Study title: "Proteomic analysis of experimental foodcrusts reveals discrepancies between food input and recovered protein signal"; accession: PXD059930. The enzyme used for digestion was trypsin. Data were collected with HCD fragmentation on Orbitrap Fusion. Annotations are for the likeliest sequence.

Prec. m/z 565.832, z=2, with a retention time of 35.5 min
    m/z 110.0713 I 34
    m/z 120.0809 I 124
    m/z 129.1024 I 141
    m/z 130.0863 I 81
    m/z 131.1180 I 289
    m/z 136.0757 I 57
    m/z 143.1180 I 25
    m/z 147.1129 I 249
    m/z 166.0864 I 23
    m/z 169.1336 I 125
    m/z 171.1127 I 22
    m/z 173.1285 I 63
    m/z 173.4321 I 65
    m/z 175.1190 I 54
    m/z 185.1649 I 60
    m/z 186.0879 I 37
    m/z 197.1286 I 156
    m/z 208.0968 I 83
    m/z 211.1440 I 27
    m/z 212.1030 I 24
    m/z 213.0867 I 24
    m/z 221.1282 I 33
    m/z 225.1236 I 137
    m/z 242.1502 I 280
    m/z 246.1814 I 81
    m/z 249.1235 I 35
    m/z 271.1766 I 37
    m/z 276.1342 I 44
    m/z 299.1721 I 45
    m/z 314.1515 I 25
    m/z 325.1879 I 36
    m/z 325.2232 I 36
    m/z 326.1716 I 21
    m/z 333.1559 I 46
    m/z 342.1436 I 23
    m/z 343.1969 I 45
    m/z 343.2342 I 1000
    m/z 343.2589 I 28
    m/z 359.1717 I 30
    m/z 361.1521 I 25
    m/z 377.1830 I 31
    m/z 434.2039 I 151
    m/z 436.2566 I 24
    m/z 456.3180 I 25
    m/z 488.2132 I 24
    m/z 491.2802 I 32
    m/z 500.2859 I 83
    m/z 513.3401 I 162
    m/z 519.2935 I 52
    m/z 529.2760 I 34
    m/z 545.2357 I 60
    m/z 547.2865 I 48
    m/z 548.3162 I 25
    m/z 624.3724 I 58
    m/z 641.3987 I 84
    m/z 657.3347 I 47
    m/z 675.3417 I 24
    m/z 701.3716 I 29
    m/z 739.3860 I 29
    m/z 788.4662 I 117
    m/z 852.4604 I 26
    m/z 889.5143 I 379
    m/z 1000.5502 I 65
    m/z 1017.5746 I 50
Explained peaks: y1 147.1129, y2 246.1814, y3 343.2342, y4 456.3180, y5 513.3401, y6 641.3987, y7 788.4662, y8 889.5143, y9 1017.5746, b2 242.1502, b3 343.1969, b6 675.3417, y1-H2O 129.1024, y1-NH3 130.0863, y3-H2O 325.2232, y6-NH3 624.3724, y8-H2O(2+) 436.2566, y9-NH3 1000.5502, y9-H2O(2+) 500.2859, b2-NH3 225.1236, b3-H2O 325.1879, b3-NH3 326.1716, b6-H2O 657.3347, internal GI-CO 143.1180, internal PV-CO 169.1336, internal GI 171.1127, internal QG 186.0879, internal PV 197.1286, internal IP 211.1440, internal TF-CO 221.1282, internal TF 249.1235, internal FQ 276.1342, internal QGI 299.1721, internal FQG 333.1559, internal QTF-H2O 359.1717, internal QTF 377.1830, internal TFQG 434.2039, imm. F 120.0809
Call: IQTFQGIPVK (near certain)
Cleavages seen: 9 of 9; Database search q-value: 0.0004; From protein: RCC1-like domain-containing protein (BVRB_4g097290, A0A0J8BD98); Residues: 176-185; Protein's organism: Beta vulgaris; Precursor neutral mass: 1129.649 Da; Residues whose order the peaks leave open: none